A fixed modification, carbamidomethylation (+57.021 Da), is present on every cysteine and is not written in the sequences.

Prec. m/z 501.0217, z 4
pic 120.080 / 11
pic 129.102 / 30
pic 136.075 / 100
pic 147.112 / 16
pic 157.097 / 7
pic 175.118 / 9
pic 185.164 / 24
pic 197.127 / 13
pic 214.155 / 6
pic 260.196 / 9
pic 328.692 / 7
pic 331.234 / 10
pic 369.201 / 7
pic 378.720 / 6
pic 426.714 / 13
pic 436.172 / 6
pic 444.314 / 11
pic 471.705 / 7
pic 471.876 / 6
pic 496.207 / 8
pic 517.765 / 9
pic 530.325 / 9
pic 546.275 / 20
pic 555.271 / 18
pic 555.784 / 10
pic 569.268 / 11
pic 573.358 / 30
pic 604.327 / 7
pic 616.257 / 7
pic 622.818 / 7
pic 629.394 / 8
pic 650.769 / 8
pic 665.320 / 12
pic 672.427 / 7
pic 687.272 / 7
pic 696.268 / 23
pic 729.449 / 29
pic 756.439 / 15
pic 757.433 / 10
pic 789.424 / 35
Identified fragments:
- y1, 147.112
- y2, 260.196
- y3, 331.234
- y4, 444.314
- y5, 573.358
- y6, 672.427
- y7, 729.449
- b5, 569.268
- b8++, 426.714
- b13++, 665.320
- y1-H2O, 129.102
- b10-H2O++, 517.765
- b11-H2O++, 546.275
- int(GV), 157.097
- int(PV), 197.127
- imm Y, 136.075
Best hit: KTDSHPVSLSGYGVELAIK
Probability correct: 99%
PTMs: none
Precursor error: -0.1 ppm
Share of listed intensity explained: 56%
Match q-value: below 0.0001
Measured neutral mass: 2000.058 Da

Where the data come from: The sample was obtained from Caenorhabditis elegans. Conditions of this sample: material: embryos; treatment: heat stress (26 °C); extract: GFP-Trap immunoprecipitation. enzyme=trypsin. The peptide ions were fragmented by HCD; the mass spectrometer was Orbitrap Exploris 480.